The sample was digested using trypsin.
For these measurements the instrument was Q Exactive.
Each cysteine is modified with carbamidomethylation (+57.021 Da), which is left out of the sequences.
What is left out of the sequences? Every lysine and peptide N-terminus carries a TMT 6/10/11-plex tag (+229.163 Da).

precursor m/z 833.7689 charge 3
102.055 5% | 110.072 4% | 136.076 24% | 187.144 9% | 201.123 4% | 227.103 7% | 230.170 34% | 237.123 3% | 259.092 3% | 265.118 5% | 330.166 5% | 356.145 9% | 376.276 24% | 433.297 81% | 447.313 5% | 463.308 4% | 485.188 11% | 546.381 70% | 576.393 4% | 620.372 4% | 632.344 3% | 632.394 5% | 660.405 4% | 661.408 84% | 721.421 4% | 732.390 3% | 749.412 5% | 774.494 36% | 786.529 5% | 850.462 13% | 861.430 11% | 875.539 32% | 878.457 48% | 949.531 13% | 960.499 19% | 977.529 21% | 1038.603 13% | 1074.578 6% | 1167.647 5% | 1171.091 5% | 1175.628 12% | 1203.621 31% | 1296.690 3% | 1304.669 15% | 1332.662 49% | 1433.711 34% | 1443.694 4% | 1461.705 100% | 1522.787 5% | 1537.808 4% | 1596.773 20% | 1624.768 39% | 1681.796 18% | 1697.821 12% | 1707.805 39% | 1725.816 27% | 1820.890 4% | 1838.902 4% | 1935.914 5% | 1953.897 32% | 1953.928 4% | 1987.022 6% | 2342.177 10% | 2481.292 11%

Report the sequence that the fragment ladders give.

The 3+ precursor ion, m/z 833.7689, has neutral mass 2498.285 Da.

Starting from water plus a proton (19.018), the y series reads from the C-terminus:
y1 376.276: +357.258 = K(+229.16)
y2 433.297: +57.021 = G
y3 546.381: +113.084 = L/I
y4 661.408: +115.027 = D
y5 774.494: +113.086 = L/I
y6 875.539: +101.045 = T
y7 1038.603: +163.064 = Y
y8 1167.647: +129.044 = E
y9 1296.690: +129.043 = E
y11 1522.787: +226.097 = a gap that could be E + P
From the last y ion up to MH+: 976.51 = an unread stretch

For the b series, read from the N-terminus and start from a proton (1.007):
b ion 620.372: +619.365 = an unread stretch
b ion 749.412: +129.040 = E
b ion 878.457: +129.045 = E
b ion 977.529: +99.072 = V
b ion 1074.578: +97.049 = P
b ion 1203.621: +129.043 = E
b ion 1332.662: +129.041 = E
b ion 1461.705: +129.043 = E
b ion 1624.768: +163.063 = Y
b ion 1725.816: +101.048 = T
b ion 1838.902: +113.086 = L/I
b ion 1953.928: +115.026 = D
MH+ minus water minus the last b ion: 527.35 = an unread stretch

What the steps support is {619.365}EEVPEEEYTLDLGK; they leave the rest open. L is written for L/I.

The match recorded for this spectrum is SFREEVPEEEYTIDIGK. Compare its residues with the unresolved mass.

619.365: [TMT6plex]-SFR, 619.364 by calculation
Total: 2498.295 Da calculated, 2498.285 Da from the precursor.

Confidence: 0.99
Ion assignments: {"y1": 376.276, "y2": 433.297, "y3": 546.381, "y4": 661.408, "y5": 774.494, "y6": 875.539, "y7": 1038.603, "y8": 1167.647, "y9": 1296.690, "y11": 1522.787, "b3": 620.372, "b4": 749.412, "b5": 878.457, "b6": 977.529, "b7": 1074.578, "b8": 1203.621, "b9": 1332.662, "b10": 1461.705, "b11": 1624.768, "b12": 1725.816, "b13": 1838.902, "b14": 1953.928, "b4-NH3": 732.390, "b5-NH3": 861.430, "b6-NH3": 960.499, "b10-H2O": 1443.694, "b12-H2O": 1707.805, "b13-H2O": 1820.890, "b14-H2O": 1935.914, "a4": 721.421, "a5": 850.462, "a6": 949.531, "a8": 1175.628, "a9": 1304.669, "a10": 1433.711, "a11": 1596.773, "a12": 1697.821, "internal-PE": 227.103, "internal-YT-CO": 237.123, "internal-EE": 259.092, "internal-YT": 265.118, "internal-TID": 330.166, "internal-PEE": 356.145, "internal-PEEE": 485.188, "Imm-E": 102.055, "Imm-Y": 136.076, "tag ion": 230.170}